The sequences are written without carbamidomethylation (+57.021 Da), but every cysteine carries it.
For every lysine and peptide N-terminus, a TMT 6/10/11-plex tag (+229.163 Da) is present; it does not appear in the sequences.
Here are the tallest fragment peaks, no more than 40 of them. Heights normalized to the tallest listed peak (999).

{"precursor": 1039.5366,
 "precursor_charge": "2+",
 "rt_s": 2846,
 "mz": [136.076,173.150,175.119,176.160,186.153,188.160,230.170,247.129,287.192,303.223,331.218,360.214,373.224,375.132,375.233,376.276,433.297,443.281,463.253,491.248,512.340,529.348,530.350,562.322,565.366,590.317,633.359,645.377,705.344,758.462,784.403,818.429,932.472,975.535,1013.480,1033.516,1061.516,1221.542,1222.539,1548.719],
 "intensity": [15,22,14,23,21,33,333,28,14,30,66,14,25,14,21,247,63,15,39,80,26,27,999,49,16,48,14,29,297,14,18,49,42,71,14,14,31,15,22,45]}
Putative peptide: TCVDINECVLDPGK
Posterior probability: 99%
Mods: only the fixed ones; Chemical formula: C82[13C]8H150N20[15N]2O29S2; Share of listed intensity explained: 86%; Bonds covered: 13 of 13; Source protein: Fibrillin-1 (Fbn1, Q61554); Organism: Mus musculus
Annotation: 376.276 -> y1; 433.297 -> y2; 530.350 -> y3; 645.377 -> y4; 758.462 -> y5; 331.218 -> b1; 491.248 -> b2; 590.317 -> b3; 705.344 -> b4; 818.429 -> b5; 932.472 -> b6; 1061.516 -> b7; 1221.542 -> b8; 1548.719 -> b11; 512.340 -> y3-H2O; 303.223 -> a1; 463.253 -> a2; 562.322 -> a3; 1033.516 -> a7; 375.132 -> internal-CVD; 230.170 -> cleaved tag; 1222.539 -> b8 iso1

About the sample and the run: Material from Mus musculus was analysed. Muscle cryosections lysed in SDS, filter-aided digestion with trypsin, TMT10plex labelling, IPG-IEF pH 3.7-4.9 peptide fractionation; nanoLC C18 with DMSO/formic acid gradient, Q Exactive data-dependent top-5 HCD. Experimental condition: strain: C57BL/6 background; material: tibialis anterior muscle; health: mixed: healthy and Duchenne muscular dystrophy models; time: 80 weeks of age; multiplexed genotypes: wild type, mdx, mdx52 (3 mice each); fraction: IEF fraction 17. Protease used: trypsin. Acquisition: HCD on Q Exactive.